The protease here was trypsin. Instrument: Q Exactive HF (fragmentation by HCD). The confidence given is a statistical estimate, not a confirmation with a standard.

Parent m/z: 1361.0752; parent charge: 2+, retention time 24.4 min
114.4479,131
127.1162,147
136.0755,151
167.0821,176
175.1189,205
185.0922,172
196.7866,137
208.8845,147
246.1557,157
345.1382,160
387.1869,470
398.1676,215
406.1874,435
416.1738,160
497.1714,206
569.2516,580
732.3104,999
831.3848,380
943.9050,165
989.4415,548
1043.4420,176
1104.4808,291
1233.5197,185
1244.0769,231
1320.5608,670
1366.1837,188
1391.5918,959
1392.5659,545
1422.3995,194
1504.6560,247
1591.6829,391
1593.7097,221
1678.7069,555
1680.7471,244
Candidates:
  SSSTAYM(+15.99)ELNSLTSEDSAVYYC(+57.02)AR - 90%
Precursor error: -8.2 ppm
Share of listed intensity explained: 45%
Bonds covered: 10 of 23
Neutral mass: 2720.136 Da
What each peak is:
immonium Y: 136.0755
y1: 175.1189
y2: 246.1557
b4-H2O: 345.1382
y3: 406.1874
b5-H2O: 416.1738
y4: 569.2516
y5: 732.3104
y6: 831.3848
y8: 989.4415
y9: 1104.4808
y10: 1233.5197
y11: 1320.5608